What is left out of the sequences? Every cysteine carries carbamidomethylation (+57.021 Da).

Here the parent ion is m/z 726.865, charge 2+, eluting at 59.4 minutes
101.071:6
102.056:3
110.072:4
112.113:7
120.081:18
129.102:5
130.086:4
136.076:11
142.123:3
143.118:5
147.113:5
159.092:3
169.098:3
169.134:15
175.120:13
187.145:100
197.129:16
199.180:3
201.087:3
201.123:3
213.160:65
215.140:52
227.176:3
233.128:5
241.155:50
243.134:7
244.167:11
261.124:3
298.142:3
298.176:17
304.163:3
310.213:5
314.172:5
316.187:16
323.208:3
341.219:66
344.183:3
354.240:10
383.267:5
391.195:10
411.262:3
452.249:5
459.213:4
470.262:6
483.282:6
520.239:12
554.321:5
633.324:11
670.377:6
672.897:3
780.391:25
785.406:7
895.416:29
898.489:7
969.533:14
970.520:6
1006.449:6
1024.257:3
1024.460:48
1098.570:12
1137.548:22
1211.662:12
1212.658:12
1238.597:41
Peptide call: TLTLEDFLESER
Est. probability: 99%
Formula: C63H101N15O24; Calculated mass: 1451.7144 Da; Explained intensity: 52%; Bond coverage: 10 of 11; Taxon: Gibberella zeae; Neutral mass: 1451.715 Da
Fragment assignments:
  102.056 imm(E)
  120.081 imm(F)
  175.120 y1
  187.145 a2
  197.129 b2-H2O
  215.140 b2
  243.134 int LE
  298.176 b3-H2O
  304.163 y2
  316.187 b3
  344.183 int TLE
  391.195 y3
  411.262 b4-H2O
  459.213 int TLED
  520.239 y4
  633.324 y5
  780.391 y6
  895.416 y7
  1006.449 y8-H2O
  1024.460 y8
  1137.548 y9
  1238.597 y10

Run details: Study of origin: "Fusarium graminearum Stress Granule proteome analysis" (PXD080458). The sample was obtained from Fusarium graminearum. Sample details: extract: stress granule-enriched fraction. For digestion, trypsin was used. These spectra were measured on Q Exactive.